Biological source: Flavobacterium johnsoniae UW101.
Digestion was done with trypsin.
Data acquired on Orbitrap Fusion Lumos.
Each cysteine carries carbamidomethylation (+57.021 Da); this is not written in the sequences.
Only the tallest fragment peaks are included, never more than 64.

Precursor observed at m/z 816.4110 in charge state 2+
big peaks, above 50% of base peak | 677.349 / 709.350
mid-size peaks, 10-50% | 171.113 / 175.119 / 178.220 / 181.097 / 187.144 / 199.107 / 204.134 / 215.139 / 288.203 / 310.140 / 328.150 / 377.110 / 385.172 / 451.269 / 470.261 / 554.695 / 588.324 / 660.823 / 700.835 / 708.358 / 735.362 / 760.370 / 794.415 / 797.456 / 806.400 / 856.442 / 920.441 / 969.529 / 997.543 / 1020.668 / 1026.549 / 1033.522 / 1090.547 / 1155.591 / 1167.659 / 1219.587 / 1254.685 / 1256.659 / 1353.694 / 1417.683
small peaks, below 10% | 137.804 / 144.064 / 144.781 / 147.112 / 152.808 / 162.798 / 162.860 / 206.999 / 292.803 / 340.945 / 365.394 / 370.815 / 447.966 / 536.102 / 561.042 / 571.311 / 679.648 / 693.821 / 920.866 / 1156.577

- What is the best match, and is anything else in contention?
  LTPTEGINAM(+15.99)HYLR, probability 99%

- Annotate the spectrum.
  175.12 -> y1, 187.14 -> a2, 215.14 -> b2, 288.20 -> y2, 310.14 -> int(PTE-18), 328.15 -> int(PTE), 385.17 -> int(PTEG), 451.27 -> y3, 588.32 -> y4, 660.82 -> y11^2, 677.35 -> y12-64^2, 700.84 -> y12-17^2, 709.35 -> y12^2, 735.36 -> y5, 806.40 -> y6, 856.44 -> y7-64, 920.44 -> y7, 969.53 -> y8-64, 1026.55 -> y9-64, 1033.52 -> y8, 1090.55 -> y9, 1155.59 -> y10-64, 1219.59 -> y10, 1353.69 -> y12-64, 1417.68 -> y12